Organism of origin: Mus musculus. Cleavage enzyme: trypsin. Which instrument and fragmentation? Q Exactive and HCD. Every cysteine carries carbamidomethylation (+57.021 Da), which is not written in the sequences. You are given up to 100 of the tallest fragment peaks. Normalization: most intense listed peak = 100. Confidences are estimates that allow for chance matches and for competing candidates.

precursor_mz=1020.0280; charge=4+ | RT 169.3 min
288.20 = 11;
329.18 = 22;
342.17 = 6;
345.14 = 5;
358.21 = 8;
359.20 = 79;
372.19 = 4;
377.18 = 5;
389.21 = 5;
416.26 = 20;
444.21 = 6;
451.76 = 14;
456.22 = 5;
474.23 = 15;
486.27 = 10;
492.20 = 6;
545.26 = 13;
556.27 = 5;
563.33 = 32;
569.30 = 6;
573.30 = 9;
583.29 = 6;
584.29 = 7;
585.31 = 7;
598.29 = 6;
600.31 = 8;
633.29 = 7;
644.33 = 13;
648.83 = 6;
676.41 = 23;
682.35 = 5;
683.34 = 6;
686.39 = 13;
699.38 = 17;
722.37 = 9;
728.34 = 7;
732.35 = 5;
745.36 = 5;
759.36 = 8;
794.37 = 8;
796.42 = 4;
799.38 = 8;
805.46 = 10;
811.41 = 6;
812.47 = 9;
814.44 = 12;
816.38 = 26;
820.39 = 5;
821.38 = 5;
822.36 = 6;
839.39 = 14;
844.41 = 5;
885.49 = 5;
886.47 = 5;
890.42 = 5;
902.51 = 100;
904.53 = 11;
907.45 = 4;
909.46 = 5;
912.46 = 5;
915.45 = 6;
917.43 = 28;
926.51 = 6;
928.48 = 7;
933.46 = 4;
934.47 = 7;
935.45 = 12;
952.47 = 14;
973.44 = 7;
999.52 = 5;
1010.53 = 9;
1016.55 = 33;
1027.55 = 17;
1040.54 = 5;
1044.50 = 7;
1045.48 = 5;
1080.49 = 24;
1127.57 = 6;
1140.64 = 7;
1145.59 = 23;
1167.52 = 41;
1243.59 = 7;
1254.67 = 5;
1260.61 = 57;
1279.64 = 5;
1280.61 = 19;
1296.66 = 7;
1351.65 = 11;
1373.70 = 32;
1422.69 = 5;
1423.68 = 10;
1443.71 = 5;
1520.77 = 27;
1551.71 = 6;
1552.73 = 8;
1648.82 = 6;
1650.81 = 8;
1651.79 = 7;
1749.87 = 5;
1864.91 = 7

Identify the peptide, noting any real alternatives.
TNIPFLQNVLNNQQFLAGTVDTQFIDENPELFQLR
Reliability: confident

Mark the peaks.
288.20: y2, 416.26: y3, 563.33: y4, 676.41: y5, 805.46: y6, 902.51: y7, 451.76: y7++, 1016.55: y8, 1145.59: y9, 1260.61: y10, 1373.70: y11, 1520.77: y12, 1648.82: y13, 1749.87: y14, 1864.91: y15, 329.18: b3, 573.30: b5, 686.39: b6, 814.44: b7, 928.48: b8, 1027.55: b9, 1140.64: b10, 1254.67: b11, 999.52: y8-NH3, 1127.57: y9-H2O, 1243.59: y10-NH3, 556.27: b5-NH3, 796.42: b7-H2O, 1010.53: b9-NH3, 342.17: internal QNV, 345.14: internal DTQ, 358.21: internal IPF, 389.21: internal FLQ, 444.21: internal VDTQ, 492.20: internal DTQF, 600.31: internal PFLQN, 699.38: internal PFLQNV

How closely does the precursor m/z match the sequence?
The theoretical m/z is 1020.0234, which gives an error of +4.5 ppm.

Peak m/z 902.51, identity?
At m/z 902.51: y7, corresponding to the last 7 residues (PELFQLR), charge 1+.

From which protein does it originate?
Pyruvate carboxylase, mitochondrial (Pc, Q05920), residues 457 to 491; the same sequence is also encoded elsewhere (other genes: 1).

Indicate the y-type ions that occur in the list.
y2, y3, y4, y5, y6, y7, y8, y9, y10, y11, y12, y13, y14 and y15.